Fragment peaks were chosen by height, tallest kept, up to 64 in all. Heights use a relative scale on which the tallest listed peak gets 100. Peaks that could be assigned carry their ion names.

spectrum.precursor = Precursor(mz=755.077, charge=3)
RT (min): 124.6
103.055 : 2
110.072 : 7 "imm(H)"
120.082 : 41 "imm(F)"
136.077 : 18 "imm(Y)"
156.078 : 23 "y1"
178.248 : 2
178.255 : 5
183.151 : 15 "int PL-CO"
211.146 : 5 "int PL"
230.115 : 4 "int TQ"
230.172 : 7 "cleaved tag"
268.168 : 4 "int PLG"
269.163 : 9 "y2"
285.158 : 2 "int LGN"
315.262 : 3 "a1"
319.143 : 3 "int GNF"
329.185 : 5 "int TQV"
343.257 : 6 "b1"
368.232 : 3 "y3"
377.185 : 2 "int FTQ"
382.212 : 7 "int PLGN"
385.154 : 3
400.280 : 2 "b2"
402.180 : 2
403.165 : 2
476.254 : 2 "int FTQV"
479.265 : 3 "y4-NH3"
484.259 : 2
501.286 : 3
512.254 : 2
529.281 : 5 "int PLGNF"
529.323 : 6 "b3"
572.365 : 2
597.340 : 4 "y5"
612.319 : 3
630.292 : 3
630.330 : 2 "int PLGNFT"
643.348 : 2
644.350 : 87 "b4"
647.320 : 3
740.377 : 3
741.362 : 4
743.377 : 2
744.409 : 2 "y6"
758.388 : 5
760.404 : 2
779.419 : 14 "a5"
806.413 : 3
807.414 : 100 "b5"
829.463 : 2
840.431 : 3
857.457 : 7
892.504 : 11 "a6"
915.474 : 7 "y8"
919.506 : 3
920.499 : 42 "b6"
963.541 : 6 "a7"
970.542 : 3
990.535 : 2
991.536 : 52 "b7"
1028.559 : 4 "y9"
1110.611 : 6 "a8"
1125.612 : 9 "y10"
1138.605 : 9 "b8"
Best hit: [+229.1629]-IGEDYIAFPLGNFTQVIH
Estimated confidence: almost certain, 99%
Other possibilities: none close
Modifications: a TMT 6/10/11-plex tag on the N-terminus | Formula: C104[13C]4H160N23[15N]O29 | Calculated mass: 2262.1888 Da | Matched intensity: 88% | Bond coverage: 15 of 17 | Measured neutral mass: 2262.209 Da | Termini: one end was not made by the enzyme

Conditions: This one is from Desulfitobacterium hafniense DCB-2. Conditions of this sample: strain: DCB-2; material: cells; extract: OFF-Gel peptide fraction; fraction: 02. Digestion was done with trypsin. Run on Orbitrap Fusion Lumos, fragmented with HCD.